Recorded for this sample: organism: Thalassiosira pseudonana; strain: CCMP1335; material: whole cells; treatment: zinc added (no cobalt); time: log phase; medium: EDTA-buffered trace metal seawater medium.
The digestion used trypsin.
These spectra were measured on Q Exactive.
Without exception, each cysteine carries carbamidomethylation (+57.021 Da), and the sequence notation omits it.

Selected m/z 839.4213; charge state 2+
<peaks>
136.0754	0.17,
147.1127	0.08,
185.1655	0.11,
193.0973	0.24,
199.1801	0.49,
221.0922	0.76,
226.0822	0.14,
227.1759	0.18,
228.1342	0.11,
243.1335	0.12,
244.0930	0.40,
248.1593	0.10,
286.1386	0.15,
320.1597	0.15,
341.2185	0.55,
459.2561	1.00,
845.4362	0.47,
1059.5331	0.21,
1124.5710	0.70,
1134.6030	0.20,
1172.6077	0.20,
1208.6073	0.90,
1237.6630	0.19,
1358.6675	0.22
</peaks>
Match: GYVGELDVGDLTPNTK
How sure: 0.99
Mods: none
Chemical formula: C73H116N18O27
Calculated monoisotopic mass: 1676.8257 Da
Error: +1.4 ppm
Backbone bonds with an ion: 8 of 15
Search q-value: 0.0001
Protein: Delta carbonic anhydrase (THAPSDRAFT_34125, B8C250)
Neutral mass: 1676.828 Da
Ion assignments:
m/z 147.1127: y1
m/z 248.1593: y2
m/z 459.2561: y4
m/z 845.4362: y8
m/z 1059.5331: y10
m/z 1172.6077: y11
m/z 1358.6675: y13
m/z 221.0922: b2
m/z 320.1597: b3
m/z 193.0973: a2
m/z 243.1335: int. EL
m/z 286.1386: int. VGE
m/z 136.0754: immonium Y